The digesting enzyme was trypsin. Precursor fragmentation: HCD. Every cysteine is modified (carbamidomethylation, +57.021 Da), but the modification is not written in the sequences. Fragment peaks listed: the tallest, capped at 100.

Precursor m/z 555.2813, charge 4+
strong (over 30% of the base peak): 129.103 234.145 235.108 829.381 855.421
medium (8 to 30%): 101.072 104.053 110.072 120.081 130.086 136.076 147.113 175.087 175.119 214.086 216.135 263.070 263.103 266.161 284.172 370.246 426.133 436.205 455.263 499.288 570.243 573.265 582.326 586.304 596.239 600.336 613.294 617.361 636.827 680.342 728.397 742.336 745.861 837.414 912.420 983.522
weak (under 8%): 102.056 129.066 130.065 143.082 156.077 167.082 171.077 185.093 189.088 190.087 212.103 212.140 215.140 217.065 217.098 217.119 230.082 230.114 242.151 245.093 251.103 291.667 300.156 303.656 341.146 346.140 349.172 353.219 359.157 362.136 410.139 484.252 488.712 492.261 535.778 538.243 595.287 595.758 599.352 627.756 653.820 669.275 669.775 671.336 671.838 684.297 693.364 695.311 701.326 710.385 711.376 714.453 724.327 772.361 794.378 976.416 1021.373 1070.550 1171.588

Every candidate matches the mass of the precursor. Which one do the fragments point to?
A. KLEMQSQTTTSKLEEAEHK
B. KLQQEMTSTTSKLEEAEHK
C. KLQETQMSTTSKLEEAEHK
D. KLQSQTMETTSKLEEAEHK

C fits best. Match counts for b and y ions: 13 for A, 15 for B, 19 for C and 14 for D.

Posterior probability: 99%
Ion assignments: 101.072 is imm(Q) | 102.056 is imm(E) | 104.053 is imm(M) | 110.072 is imm(H) | 129.103 is y(1)-H2O+ | 130.086 is y(1)-NH3+ | 147.113 is y(1)+ | 266.161 is y(2)-H2O+ | 284.172 is y(2)+ | 291.667 is b(5)-H2O++ | 341.146 is internal QET-H2O | 353.219 is b(3)-NH3+ | 359.157 is internal QET | 370.246 is b(3)+ | 484.252 is y(4)+ | 492.261 is y(8)++ | 499.288 is b(4)+ | 535.778 is y(9)++ | 582.326 is b(5)-H2O+ | 586.304 is y(10)++ | 595.287 is y(5)-H2O+ | 600.336 is b(5)+ | 613.294 is y(5)+ | 636.827 is y(11)++ | 671.336 is y(12)-H2O++ | 671.838 is y(12)-H2O++ isotope | 680.342 is y(12)++ | 710.385 is b(6)-H2O+ | 711.376 is b(6)-NH3+ | 724.327 is y(6)-H2O+ | 728.397 is b(6)+ | 742.336 is y(6)+ | 745.861 is y(13)++ | 837.414 is y(7)-H2O+ | 855.421 is y(7)+ | 983.522 is y(8)+ | 1070.550 is y(9)+ | 1171.588 is y(10)+
Apparently also in the isolation window: DFM[Oxidation]DYM[Oxidation]GAQHSDSK/3 at m/z 555.22, with 234.145 is y(2)+ | 263.103 is b(2)+ | 349.172 is y(3)+ | 410.139 is b(3)+ | 436.205 is y(4)+ | 573.265 is y(5)+ | 701.326 is y(6)+ | 772.361 is y(7)+ | 829.381 is y(8)+ | 976.416 is y(9)+